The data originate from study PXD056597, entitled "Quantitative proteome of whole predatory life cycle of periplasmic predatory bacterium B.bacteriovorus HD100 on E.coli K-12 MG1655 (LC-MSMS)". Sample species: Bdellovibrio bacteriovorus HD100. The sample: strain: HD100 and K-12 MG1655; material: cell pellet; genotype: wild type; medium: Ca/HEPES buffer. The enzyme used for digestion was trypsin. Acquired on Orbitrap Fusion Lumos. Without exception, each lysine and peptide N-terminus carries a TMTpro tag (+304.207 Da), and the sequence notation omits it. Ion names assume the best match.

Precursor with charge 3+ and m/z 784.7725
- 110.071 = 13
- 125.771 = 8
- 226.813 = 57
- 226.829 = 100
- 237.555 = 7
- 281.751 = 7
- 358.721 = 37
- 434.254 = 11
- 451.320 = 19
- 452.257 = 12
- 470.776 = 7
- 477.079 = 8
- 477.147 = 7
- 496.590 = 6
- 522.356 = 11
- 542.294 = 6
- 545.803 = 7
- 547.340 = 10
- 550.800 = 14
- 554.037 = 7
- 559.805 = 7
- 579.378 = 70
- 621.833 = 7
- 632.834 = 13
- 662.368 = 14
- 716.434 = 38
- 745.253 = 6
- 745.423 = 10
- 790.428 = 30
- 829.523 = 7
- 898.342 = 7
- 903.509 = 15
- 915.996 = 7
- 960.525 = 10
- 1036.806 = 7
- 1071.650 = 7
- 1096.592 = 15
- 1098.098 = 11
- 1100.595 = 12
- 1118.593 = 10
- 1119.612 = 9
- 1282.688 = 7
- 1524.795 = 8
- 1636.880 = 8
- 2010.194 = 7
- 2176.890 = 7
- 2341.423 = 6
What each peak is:
- 110.071: imm(H)
- 358.721: y(4)++
- 434.254: b(1)
- 451.320: y(1)
- 470.776: y(6)-H2O++
- 522.356: y(2)
- 547.340: b(2)
- 579.378: y(3)
- 662.368: b(3)
- 716.434: y(4)
- 790.428: b(4)
- 829.523: y(5)
- 903.509: b(5)
- 960.525: b(6)
- 1071.650: y(7)
- 1100.595: b(8)-H2O
- 1118.593: b(8)
- 1636.880: b(12)
Plausible peptides:
  ELDQLGGTYLELHGAK [almost certain]
PTMs: only the fixed ones | Chemical formula: C93[13C]14H172N22[15N]4O32 | Explained intensity: 47% | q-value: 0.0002 | Species: Bdellovibrio bacteriovorus | Observed mass: 2351.296 Da